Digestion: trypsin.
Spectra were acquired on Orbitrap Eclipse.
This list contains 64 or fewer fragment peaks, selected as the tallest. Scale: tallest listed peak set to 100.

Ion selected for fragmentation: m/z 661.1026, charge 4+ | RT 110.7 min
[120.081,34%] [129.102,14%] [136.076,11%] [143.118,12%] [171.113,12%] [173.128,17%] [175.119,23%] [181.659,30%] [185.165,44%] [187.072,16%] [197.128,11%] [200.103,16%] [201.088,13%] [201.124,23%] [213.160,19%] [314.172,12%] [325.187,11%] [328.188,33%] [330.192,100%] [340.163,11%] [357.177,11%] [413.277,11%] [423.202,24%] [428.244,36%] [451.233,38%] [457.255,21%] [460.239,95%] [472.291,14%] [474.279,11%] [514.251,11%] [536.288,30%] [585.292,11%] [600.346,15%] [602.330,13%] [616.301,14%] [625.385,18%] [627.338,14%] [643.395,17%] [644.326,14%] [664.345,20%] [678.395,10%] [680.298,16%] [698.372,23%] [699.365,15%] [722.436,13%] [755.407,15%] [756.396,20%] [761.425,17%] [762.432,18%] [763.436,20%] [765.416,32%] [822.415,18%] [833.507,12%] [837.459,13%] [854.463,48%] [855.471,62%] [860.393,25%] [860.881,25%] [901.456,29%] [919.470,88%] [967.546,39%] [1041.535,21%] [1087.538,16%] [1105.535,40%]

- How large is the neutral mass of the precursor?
  2640.381 Da, where the mass equals 4 times (m/z − 1.00728).

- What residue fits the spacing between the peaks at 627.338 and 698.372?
  The gap is 71.034, which matches alanine (A), residue mass 71.037.

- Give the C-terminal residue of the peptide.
  R (arginine).

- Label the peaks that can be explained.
  175.119 y1; 423.202 y3; 536.288 y4; 664.345 y5; 822.415 y7; 919.470 y8; 460.239 y8 2+; 1105.535 y10; 213.160 b2; 328.188 b3; 627.338 b6; 698.372 b7; 854.463 b9; 967.546 b10; 472.291 y4-CH4SO; 600.346 y5-CH4SO; 855.471 y8-CH4SO; 901.456 y8-H2O; 451.233 y8-H2O 2+; 1041.535 y10-CH4SO; 644.326 y12-H2O 2+; 185.165 a2; 143.118 internal IG-CO; 171.113 internal IG; 173.128 internal SI-CO; 187.072 internal GE; 200.103 internal AQ; 201.088 internal EA; 201.124 internal SI; 357.177 internal GEAV

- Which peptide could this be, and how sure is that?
  LVDIGEAVGIVAAQSIGEPGTQLTM(+15.99)R
Confidence in the match: 99%
Next best: -

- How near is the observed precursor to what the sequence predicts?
  The m/z calculates to 661.1021, so the error is +0.8 ppm.

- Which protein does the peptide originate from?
  DNA-directed RNA polymerase subunit beta' (rpoC, P9WGY7), residues 988 to 1013.